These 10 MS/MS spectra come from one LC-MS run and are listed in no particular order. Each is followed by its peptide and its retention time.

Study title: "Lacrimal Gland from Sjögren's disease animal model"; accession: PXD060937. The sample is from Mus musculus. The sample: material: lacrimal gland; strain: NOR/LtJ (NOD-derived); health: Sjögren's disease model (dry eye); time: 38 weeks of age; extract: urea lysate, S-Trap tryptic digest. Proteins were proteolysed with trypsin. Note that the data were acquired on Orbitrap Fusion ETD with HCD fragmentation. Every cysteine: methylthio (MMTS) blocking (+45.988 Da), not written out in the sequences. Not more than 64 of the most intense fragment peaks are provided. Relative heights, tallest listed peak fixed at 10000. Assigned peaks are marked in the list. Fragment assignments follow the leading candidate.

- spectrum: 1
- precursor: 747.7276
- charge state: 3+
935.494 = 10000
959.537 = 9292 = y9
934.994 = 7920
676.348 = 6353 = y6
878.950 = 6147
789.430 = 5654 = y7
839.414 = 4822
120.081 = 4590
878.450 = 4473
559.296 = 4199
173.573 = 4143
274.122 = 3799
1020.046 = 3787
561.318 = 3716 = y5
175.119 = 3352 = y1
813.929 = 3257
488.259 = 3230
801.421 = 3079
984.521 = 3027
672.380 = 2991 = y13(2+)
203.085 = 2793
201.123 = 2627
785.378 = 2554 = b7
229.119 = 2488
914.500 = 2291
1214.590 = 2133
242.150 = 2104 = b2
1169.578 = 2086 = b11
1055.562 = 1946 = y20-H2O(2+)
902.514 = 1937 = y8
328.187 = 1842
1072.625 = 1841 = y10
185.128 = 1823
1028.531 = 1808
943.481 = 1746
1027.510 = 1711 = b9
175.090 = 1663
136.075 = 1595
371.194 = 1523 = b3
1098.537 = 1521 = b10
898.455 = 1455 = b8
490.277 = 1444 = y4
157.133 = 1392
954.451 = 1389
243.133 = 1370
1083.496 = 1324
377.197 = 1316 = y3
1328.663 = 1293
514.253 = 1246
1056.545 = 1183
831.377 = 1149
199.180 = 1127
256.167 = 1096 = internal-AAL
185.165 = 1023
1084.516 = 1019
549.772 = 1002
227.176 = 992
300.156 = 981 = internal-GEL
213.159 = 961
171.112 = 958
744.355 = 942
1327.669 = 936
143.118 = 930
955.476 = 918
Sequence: LQELDGELEAALGLLDAIMAR
Conf.: 90%
Other candidates: n/a
tR = 126.4 min

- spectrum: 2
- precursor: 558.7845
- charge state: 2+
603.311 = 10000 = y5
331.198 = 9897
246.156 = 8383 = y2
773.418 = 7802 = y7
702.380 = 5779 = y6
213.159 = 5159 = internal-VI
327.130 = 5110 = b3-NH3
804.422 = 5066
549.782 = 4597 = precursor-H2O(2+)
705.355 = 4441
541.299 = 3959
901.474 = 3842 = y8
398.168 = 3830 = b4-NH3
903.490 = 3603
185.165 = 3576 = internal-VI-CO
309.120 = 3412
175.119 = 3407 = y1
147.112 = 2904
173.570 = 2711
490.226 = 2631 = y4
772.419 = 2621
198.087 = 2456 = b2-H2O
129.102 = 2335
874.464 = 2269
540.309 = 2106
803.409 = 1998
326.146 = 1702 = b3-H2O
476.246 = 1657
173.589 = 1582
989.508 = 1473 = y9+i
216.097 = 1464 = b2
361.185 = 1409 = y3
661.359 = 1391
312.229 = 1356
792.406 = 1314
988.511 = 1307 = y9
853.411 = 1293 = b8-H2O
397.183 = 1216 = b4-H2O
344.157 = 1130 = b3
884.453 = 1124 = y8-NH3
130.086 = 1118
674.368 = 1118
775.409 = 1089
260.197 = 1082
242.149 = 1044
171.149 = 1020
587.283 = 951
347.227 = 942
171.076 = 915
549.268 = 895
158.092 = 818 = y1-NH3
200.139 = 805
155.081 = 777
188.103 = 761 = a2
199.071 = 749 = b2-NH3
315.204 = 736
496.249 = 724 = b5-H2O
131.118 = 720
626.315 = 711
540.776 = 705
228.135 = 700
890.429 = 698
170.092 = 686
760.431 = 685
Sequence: QSQAVIEDAR
Conf.: 99%
Other candidates: n/a
tR = 24.6 min

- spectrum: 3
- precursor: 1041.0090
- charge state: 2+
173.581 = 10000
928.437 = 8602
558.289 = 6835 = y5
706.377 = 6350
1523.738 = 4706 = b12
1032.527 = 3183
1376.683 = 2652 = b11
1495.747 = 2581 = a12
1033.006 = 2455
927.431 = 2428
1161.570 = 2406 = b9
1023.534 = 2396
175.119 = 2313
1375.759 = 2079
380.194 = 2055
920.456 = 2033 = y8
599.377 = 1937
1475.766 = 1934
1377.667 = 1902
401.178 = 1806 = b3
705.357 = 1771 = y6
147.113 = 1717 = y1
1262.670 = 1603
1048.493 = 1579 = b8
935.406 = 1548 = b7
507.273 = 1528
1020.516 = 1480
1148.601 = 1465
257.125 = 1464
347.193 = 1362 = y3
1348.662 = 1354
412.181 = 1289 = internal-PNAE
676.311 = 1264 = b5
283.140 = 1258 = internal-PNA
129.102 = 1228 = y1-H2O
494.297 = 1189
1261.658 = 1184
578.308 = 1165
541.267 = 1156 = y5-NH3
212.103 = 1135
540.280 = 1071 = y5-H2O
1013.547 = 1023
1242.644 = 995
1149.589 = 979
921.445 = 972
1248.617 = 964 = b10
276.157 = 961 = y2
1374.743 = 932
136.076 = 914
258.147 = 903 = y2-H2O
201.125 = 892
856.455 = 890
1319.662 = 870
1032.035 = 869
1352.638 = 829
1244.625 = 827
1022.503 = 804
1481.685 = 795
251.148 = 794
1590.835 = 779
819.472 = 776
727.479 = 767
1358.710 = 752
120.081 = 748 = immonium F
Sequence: REDFQMQLLSQFPNAEK
Conf.: 99%
Other candidates: n/a
tR = 68.8 min

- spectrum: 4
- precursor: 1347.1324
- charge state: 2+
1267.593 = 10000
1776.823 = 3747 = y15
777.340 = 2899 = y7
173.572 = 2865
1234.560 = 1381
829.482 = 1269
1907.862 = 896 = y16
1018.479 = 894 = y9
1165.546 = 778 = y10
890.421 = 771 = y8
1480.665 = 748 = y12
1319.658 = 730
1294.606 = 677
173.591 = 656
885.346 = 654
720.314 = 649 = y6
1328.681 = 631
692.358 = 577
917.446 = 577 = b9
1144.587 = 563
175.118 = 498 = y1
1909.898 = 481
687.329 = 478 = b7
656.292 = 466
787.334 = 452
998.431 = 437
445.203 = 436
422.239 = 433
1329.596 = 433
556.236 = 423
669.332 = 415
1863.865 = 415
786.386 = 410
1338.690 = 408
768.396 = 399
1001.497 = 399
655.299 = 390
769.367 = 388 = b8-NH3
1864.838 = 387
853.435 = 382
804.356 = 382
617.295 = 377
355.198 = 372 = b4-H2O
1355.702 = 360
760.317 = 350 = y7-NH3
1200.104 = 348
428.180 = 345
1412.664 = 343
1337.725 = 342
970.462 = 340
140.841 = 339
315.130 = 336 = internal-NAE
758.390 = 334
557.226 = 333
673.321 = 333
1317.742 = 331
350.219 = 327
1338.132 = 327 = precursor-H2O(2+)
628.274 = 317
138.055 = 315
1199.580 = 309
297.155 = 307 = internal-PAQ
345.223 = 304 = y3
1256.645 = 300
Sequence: ITGTNAEVMPAQWEFQIGPCEGIR
Conf.: 99%
Other candidates: n/a
tR = 88.3 min

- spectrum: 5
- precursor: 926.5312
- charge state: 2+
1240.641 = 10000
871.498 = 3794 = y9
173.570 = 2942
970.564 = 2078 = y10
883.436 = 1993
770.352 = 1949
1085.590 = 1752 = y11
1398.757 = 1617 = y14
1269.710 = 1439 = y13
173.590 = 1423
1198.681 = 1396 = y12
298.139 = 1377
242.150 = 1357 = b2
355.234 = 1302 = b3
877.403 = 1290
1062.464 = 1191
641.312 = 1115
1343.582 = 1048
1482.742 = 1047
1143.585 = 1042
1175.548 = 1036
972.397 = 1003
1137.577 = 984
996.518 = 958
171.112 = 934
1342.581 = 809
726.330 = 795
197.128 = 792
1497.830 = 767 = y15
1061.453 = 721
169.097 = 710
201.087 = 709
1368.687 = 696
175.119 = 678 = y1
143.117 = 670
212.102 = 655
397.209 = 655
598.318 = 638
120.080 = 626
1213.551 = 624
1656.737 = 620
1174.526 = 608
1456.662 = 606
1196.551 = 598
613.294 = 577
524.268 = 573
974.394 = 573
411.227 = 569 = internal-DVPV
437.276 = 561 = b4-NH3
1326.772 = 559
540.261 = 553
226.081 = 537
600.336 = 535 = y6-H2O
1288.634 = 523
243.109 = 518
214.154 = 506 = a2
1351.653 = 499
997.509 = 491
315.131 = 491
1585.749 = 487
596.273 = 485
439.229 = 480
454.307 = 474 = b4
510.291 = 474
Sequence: QLLVEAIDVPVGTATLGR
Conf.: 98%
Other candidates: n/a
Another precursor seems to contribute: AVAENQPFLIEAMTYR, 2+, precursor 926.97. Ions: 171.112: b2, 439.229: y3, 613.294: b6, 770.352: y6, 883.436: y7, 996.518: y8, 1143.585: y9, 1240.641: y10, 1368.687: y11, 1482.742: y12
tR = 76.3 min

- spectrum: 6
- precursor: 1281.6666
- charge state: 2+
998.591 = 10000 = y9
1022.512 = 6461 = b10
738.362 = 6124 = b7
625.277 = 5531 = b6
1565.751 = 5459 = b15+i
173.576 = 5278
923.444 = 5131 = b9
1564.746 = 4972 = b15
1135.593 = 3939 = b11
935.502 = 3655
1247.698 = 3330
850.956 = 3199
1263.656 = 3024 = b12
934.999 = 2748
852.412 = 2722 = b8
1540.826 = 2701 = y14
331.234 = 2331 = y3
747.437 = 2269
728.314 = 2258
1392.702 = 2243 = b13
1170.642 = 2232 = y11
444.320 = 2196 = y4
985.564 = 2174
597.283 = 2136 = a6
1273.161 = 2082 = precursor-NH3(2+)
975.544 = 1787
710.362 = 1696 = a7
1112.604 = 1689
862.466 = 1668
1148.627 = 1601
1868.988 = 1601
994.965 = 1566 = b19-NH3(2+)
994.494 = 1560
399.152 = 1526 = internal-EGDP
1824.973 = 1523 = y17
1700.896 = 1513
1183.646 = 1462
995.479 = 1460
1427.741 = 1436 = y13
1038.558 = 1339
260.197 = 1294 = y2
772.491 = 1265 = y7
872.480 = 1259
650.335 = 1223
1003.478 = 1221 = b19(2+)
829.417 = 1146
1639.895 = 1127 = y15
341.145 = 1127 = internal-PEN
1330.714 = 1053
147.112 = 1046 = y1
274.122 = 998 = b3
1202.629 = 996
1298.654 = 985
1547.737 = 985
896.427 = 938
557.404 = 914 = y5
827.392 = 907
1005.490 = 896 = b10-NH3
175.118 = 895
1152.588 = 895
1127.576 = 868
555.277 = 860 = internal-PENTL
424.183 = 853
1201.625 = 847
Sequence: MAAVDHINAVLQEGDPENTLLALK
Conf.: 99%
Other candidates: n/a
tR = 80.2 min

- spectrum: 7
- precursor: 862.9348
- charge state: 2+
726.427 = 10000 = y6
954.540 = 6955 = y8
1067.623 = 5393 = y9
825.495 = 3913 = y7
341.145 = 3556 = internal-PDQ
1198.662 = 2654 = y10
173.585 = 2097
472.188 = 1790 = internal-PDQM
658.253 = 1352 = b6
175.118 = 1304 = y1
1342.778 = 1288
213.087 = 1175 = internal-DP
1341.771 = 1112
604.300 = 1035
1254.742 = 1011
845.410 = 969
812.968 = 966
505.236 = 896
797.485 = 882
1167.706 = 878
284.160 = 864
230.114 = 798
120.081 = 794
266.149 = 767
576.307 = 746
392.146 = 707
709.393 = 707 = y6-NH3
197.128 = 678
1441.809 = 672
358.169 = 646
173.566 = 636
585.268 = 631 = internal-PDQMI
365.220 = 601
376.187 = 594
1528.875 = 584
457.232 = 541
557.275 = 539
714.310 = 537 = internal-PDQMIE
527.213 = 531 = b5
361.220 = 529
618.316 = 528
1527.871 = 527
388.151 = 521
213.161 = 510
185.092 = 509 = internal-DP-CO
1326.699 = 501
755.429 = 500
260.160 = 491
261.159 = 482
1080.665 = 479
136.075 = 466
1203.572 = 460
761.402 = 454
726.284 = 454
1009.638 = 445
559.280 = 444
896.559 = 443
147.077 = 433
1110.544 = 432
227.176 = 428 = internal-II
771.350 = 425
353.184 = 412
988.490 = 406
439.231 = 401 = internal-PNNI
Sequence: ADPDQMIEVPNNIIR
Conf.: 99%
Other candidates: n/a
Another precursor seems to contribute: VPSVSSSALVSSLHLLK, 2+, precursor 862.50. Ions: 197.128: b2, 284.160: b3, 797.485: y7, 896.559: y8, 1009.638: y9, 1167.706: y11, 1254.742: y12, 1341.771: y13, 1527.871: y15
tR = 67.9 min

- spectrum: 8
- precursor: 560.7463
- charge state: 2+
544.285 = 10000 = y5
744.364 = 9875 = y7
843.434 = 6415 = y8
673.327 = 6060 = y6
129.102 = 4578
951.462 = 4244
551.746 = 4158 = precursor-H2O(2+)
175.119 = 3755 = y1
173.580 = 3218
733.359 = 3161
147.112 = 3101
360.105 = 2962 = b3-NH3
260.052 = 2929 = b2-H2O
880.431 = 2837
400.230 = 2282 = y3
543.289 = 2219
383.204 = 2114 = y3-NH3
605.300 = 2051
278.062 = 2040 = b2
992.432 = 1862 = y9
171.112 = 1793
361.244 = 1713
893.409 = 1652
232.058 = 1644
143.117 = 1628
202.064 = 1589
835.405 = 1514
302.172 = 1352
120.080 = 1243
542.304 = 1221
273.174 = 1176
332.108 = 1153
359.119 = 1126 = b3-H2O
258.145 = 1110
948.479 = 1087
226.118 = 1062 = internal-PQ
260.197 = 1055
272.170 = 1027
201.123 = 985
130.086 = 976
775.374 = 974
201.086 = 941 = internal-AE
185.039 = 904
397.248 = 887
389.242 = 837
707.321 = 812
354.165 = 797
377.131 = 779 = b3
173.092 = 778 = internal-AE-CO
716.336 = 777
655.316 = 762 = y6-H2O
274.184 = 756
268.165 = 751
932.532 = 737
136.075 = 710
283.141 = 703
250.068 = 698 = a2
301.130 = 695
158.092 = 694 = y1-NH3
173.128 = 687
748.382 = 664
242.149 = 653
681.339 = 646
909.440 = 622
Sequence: QCVAEGSPQR
Conf.: 99%
Other candidates: n/a
Another precursor seems to contribute: AVAFQNSQTR, 2+, precursor 561.29. Ions: 171.112: b2, 242.149: b3, 605.300: y5, 733.359: y6, 880.431: y7, 951.462: y8
tR = 23.6 min

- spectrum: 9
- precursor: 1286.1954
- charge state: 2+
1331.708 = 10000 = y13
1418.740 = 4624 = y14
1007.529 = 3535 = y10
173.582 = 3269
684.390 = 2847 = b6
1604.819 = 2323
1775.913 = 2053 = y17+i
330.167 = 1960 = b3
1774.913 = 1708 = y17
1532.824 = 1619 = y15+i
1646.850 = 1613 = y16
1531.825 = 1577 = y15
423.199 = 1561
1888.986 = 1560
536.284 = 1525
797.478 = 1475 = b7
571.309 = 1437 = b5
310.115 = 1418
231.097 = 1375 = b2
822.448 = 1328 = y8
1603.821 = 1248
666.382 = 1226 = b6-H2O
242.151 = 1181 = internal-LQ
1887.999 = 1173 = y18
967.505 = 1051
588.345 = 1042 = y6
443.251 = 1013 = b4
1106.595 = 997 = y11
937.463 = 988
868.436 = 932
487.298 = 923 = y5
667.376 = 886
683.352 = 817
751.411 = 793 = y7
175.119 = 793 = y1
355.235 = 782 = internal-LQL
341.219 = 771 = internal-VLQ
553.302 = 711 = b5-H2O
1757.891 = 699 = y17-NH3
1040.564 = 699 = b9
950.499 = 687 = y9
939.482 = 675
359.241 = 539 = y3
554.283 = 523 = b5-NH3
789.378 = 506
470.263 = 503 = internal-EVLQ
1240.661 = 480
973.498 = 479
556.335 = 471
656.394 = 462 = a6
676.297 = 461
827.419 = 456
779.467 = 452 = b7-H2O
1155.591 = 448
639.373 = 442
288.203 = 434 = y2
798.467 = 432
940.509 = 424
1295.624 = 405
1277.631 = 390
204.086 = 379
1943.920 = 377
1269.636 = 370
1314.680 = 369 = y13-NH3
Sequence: TEVLQLIQDLSPQVGQAYTGAALR
Conf.: 99%
Other candidates: n/a
Another precursor seems to contribute: DGHLLFGQVPLVEIDGMMLTQTR, 2+, precursor 1285.66. Ions: 310.115: b3, 423.199: b4, 536.284: b5, 683.352: b6, 868.436: b8, 937.463: y8, 967.505: b9, 1603.821: y14
tR = 95.0 min

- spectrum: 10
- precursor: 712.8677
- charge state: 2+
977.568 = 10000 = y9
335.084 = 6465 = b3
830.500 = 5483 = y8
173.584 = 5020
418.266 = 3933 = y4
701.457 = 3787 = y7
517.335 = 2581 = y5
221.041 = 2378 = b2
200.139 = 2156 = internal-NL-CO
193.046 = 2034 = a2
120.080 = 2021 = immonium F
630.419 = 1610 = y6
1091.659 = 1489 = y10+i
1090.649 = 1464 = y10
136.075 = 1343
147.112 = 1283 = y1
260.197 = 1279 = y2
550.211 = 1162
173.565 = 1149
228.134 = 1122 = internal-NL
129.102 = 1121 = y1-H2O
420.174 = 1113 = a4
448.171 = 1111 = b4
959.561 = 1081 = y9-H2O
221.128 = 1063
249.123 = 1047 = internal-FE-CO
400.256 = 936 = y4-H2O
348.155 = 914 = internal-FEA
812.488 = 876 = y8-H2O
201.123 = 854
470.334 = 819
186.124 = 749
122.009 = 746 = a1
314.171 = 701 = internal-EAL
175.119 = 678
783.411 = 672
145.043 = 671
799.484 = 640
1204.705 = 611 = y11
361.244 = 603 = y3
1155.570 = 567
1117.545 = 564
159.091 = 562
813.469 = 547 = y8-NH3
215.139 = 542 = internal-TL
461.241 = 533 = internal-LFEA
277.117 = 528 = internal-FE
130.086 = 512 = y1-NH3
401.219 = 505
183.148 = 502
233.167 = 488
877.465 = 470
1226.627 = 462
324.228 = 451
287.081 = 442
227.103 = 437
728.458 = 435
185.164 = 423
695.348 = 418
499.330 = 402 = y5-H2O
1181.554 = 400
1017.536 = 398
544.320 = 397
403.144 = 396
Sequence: CANLFEALVGTLK
Conf.: 99%
Other candidates: n/a
tR = 96.1 min